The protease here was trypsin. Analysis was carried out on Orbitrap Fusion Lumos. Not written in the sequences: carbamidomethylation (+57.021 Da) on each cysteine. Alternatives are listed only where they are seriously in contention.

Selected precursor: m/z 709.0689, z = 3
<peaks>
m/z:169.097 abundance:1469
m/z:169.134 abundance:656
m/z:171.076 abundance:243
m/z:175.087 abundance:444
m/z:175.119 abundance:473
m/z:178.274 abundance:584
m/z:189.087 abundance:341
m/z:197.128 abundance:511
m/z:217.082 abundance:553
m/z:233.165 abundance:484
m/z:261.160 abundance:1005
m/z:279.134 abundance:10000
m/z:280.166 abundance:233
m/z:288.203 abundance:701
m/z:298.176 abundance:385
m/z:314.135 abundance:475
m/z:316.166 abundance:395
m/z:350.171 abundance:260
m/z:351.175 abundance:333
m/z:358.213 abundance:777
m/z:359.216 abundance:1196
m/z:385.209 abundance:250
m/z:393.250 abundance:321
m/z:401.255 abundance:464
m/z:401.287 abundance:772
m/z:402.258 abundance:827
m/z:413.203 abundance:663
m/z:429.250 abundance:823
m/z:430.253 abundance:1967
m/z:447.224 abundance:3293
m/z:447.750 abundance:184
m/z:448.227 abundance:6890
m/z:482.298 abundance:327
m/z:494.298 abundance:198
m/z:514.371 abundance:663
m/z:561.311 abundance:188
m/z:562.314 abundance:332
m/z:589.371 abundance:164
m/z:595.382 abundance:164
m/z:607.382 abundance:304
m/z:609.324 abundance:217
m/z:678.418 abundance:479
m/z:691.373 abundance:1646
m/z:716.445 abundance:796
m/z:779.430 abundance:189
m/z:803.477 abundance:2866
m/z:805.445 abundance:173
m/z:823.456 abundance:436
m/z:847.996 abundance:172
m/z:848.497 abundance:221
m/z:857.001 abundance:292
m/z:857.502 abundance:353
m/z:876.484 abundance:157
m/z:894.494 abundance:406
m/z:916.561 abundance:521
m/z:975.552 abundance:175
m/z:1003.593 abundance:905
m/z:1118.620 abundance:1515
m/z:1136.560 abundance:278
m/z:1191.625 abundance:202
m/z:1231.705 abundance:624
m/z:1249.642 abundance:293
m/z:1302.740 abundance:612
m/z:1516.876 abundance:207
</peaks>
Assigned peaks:
mz,ion
175.119,y1
288.203,y2
401.287,y3
514.371,y4
716.445,y5
803.477,y6
916.561,y7
1003.593,y8
1118.620,y9
1231.705,y10
1302.740,y11
1516.876,y13
857.001,y15^2
217.082,b2
314.135,b3
413.203,b4
609.324,b6
823.456,b8
894.494,b9
847.996,y15-H2O^2
805.445,b8-H2O
876.484,b9-H2O
1191.625,b12-H2O
189.087,a2
385.209,a4
280.166,int(PVT-H2O)
298.176,int(PVT)
393.250,int(PVPV)
429.250,int(W[Oxidation]LL)
482.298,int(PVTIA)
494.298,int(PVPVT)
595.382,int(PVTIAL)
607.382,int(PVPVTI)
848.497,y15-H2O^2+i
857.502,y15^2+i
Proposed sequence: TDPVPVTIALDSLSW[Oxidation]LLLR
Probability correct: 90%
Not ruled out: nothing close
Modified residues: oxidation on W15 | Molecular formula: C98H161N23O29 | Precursor error: +0.9 ppm | Explained intensity: 34% | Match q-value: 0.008 | Observed mass: 2124.185 Da | Residues the ladder does not order: T1-D2, P5-V6, T7-I8